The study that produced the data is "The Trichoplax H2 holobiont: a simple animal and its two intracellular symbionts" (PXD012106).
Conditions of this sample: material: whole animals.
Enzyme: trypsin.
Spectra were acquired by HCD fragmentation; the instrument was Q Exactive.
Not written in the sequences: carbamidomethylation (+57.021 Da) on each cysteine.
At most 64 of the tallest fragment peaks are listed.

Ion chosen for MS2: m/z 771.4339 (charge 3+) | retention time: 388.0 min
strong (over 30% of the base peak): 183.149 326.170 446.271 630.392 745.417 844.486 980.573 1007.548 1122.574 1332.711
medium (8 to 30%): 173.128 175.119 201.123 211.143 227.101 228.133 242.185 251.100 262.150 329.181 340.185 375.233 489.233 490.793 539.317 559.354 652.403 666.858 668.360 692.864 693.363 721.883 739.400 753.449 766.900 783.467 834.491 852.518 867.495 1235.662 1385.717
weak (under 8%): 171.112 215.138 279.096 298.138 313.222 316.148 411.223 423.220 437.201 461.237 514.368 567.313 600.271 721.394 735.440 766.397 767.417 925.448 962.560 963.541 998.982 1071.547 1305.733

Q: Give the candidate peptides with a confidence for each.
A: LKAPEITVQPIDYVDALAISR
Reliability: 99%

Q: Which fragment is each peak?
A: 173.13 int. TV-28, 175.12 y1, 183.15 int. PI-28, 201.12 int. TV, 211.14 int. PI, 215.14 int. IT, 227.10 int. PE, 228.13 int. VQ, 242.19 b2, 251.10 int. DY-28, 262.15 y2, 279.10 int. DY, 298.14 int. APE, 313.22 b3, 326.17 int. PID, 329.18 int. TVQ, 340.19 int. PEI, 375.23 y3, 411.22 int. APEI, 446.27 y4, 489.23 int. PIDY, 490.79 b9^2, 539.32 b5, 559.35 y5, 630.39 y6, 652.40 b6, 666.86 y12^2, 668.36 int. PEITVQ, 721.88 y13-18^2, 735.44 b7-18, 745.42 y7, 753.45 b7, 844.49 y8, 852.52 b8, 962.56 b9-18, 963.54 b9-17, 980.57 b9, 1007.55 y9, 1122.57 y10, 1235.66 y11, 1305.73 b12, 1332.71 y12

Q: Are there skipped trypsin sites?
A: Cleavage did not occur after K2; the total is 1.

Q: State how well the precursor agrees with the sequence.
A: theoretical_mz=771.4335; error=+0.5 ppm.